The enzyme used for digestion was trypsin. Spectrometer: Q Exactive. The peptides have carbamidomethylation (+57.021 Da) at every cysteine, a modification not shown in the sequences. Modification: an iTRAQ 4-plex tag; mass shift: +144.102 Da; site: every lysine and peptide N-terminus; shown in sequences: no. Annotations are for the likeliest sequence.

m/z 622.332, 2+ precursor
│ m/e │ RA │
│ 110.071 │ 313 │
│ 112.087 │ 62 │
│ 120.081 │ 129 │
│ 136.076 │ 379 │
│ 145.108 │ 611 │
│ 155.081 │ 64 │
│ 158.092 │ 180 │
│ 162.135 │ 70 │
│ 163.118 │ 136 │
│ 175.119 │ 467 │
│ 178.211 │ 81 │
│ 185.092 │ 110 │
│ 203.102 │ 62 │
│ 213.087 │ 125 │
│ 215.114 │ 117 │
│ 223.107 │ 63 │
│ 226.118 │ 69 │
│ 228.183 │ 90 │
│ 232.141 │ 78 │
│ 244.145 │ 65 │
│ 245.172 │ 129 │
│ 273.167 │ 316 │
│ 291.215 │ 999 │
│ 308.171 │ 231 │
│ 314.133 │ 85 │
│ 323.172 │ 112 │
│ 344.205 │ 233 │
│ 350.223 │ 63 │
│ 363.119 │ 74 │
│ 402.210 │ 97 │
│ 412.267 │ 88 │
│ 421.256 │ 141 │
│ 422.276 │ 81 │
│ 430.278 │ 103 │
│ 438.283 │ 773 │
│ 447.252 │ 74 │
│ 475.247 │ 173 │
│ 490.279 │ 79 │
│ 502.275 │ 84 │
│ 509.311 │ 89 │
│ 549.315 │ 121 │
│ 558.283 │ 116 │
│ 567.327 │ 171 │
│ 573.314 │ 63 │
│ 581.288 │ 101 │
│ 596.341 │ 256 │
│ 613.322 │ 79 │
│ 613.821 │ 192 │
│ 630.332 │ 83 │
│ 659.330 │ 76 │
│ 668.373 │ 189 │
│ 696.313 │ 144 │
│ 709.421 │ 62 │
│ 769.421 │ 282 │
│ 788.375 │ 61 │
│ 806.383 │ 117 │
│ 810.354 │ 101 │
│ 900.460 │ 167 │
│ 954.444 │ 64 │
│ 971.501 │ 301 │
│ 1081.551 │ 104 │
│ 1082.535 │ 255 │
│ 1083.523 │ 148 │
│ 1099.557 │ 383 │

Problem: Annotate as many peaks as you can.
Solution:
120.081 → immonium F
145.108 → tag ion
185.092 → internal-TT-H2O
203.102 → internal-TT
245.172 → a1+
273.167 → b1+
291.215 → y1+
344.205 → b2+
421.256 → y2-NH3+
438.283 → y2+
447.252 → a3+
475.247 → b3+
549.315 → y3-H2O+
558.283 → b4-H2O+
567.327 → y3+
613.322 → precursor-H2O++
613.821 → precursor-NH3++
659.330 → b5-H2O+
668.373 → y4+
769.421 → y5+
788.375 → b6-H2O+
806.383 → b6+
900.460 → y6+
971.501 → y7+

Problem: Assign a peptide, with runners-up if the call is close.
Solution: QAMTTEFK (0.99)

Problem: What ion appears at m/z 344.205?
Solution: The peak at m/z 344.205 is b2+: the first 2 residues (QA), charge 1+.

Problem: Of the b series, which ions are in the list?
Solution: b1, b2, b3 and b6.

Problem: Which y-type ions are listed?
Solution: y1, y2, y3, y4, y5, y6 and y7.

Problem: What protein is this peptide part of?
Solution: Serine hydroxymethyltransferase, cytosolic (Shmt1, P50431), residues 312 to 319.